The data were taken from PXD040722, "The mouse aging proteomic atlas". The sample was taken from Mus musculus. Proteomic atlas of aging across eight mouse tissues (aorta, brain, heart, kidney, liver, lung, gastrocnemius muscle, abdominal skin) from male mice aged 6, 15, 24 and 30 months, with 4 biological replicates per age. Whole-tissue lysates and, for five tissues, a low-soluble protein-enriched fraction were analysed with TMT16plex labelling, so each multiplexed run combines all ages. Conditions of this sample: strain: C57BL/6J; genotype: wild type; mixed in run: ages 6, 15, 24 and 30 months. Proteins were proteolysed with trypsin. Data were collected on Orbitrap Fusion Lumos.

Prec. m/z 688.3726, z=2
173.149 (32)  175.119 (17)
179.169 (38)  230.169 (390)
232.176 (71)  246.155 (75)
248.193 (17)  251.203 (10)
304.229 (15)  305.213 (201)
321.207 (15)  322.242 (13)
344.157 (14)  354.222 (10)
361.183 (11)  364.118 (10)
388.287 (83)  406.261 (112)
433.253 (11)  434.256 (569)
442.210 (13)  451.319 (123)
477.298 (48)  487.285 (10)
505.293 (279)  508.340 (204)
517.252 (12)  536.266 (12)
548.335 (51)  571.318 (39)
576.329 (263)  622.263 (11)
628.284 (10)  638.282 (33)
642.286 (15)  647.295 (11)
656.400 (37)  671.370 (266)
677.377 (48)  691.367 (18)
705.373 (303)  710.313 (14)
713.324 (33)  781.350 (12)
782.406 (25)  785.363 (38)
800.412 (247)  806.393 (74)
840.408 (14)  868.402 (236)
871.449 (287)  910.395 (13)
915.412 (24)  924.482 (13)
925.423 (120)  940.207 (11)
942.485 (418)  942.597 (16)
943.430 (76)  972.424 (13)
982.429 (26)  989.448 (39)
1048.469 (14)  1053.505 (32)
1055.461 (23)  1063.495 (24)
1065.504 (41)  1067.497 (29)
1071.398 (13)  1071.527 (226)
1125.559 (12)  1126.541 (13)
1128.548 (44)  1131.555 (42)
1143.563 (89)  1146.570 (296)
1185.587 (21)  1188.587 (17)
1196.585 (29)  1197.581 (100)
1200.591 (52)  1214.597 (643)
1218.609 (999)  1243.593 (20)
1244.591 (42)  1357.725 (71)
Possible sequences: {"[TMTpro]-EAAEM[Dioxidation]GK[TMTpro]": "strong"}
Elemental formula: C45[13C]14H100N10[15N]4O20S | Calculated monoisotopic mass: 1374.7310 Da | Precursor mass error: -0.3 ppm | Intensity explained: 47% | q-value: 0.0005 | Precursor neutral mass: 1374.731 Da
Peak labels:
m/z 305.213: intact tag
m/z 364.118: internal-AEM[Dioxidation]
m/z 406.261: a1
m/z 434.256: b1
m/z 451.319: y1
m/z 477.298: a2
m/z 487.285: b2-H2O
m/z 505.293: b2
m/z 508.340: y2
m/z 548.335: a3
m/z 576.329: b3
m/z 671.370: y3
m/z 677.377: a4
m/z 705.373: b4
m/z 782.406: y4-H2O
m/z 800.412: y4
m/z 840.408: a5
m/z 868.402: b5
m/z 871.449: y5
m/z 924.482: y6-H2O
m/z 925.423: b6
m/z 942.485: y6